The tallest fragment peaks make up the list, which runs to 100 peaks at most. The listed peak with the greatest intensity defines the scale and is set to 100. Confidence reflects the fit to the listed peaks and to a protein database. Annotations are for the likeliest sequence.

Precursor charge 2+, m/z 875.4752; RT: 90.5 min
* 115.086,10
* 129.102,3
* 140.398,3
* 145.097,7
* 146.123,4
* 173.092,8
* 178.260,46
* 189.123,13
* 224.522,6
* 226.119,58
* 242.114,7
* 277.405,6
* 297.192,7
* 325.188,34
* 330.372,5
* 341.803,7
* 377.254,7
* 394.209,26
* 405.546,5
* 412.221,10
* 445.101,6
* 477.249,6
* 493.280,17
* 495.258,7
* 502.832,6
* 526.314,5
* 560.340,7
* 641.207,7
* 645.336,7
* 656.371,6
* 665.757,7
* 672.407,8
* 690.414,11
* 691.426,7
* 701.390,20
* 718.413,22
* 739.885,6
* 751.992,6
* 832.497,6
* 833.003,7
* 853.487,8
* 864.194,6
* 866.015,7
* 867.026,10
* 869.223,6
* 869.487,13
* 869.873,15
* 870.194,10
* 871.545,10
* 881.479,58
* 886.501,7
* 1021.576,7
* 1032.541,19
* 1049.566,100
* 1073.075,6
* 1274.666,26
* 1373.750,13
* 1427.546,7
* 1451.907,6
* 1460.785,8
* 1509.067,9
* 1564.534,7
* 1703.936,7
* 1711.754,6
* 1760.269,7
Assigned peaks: y2 189.123, int(PQV) 325.188, int(PAPQ) 394.209, int(PQVS) 412.221, int(PAPQV) 493.280, y7 701.390, b6 718.413, a7 853.487, y9 869.487, b7 881.479, a9 1021.576, y10 1032.541, b9 1049.566, b11 1274.666, b12 1373.750, b13 1460.785
Putative peptide: KLEFSIYPAPQVSTAV [probable]
Modified residues: none; Calculated monoisotopic mass: 1748.9349 Da; Mass error: +0.5 ppm; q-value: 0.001; Order taken from the database: K1-I6, P8-A9, P10-Q11, A15-V16

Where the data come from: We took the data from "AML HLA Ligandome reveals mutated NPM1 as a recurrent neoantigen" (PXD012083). Taxonomy: Homo sapiens. The study profiles HLA class I and class II (HLA-DR) ligandomes of primary acute myeloid leukemia tumor samples and two AML cell lines to look for endogenous neoantigens from recurrent shared mutations such as NPM1. Thirteen patient PBMC samples were each measured three times with complementary acquisition methods on an Orbitrap Elite, and the cell lines were measured on a Fusion Lumos. Cell lysis, HLA class I capture with W6/32 or HLA-DR capture with L243 on Protein A Sepharose, acetic acid elution, MWCO filtration, C18 StageTip desalting; nanoLC-MS/MS on in-house C18 columns, Orbitrap Elite (patients) or Fusion Lumos (cell lines). Sample details: clinical group: acute myeloid leukemia; extract: HLA-bound peptides (immunoprecipitation). Sample preparation did not include digestion with a protease. Fragmentation was carried out by HCD.